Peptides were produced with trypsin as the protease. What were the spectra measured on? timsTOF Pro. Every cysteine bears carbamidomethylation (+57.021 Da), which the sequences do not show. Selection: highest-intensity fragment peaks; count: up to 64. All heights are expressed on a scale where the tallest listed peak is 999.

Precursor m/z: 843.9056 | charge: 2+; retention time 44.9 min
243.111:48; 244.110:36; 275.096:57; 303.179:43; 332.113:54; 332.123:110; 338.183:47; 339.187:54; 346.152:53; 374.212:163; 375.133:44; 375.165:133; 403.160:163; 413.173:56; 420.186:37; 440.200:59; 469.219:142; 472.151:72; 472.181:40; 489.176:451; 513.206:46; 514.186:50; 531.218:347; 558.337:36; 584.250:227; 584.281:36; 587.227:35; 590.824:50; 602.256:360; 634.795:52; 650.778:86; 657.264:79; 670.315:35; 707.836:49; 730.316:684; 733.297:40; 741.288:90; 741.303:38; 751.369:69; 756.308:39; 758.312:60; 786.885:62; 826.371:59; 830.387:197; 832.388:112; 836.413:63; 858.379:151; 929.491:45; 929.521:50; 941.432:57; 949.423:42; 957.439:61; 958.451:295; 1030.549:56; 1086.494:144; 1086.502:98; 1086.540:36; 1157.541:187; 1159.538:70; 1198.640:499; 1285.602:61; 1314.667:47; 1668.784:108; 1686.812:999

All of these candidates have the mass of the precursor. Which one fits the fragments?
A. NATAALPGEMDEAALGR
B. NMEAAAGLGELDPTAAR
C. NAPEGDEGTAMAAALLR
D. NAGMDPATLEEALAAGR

Candidate D.

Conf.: 0.99
Assigned peaks:
m/z 1686.812: prec
m/z 730.316: a8
m/z 1198.640: y12
m/z 489.176: b5
m/z 374.212: y4
m/z 741.288: b8-NH3
m/z 657.264: b7
m/z 472.151: b5-NH3
m/z 751.369: y15²⁺
m/z 786.885: y16²⁺
m/z 758.312: b8
m/z 1030.549: y10
m/z 590.824: y12-H2O²⁺
m/z 243.111: b3
m/z 929.491: y9
m/z 375.133: AGMD internal
m/z 303.179: y3
m/z 558.337: y6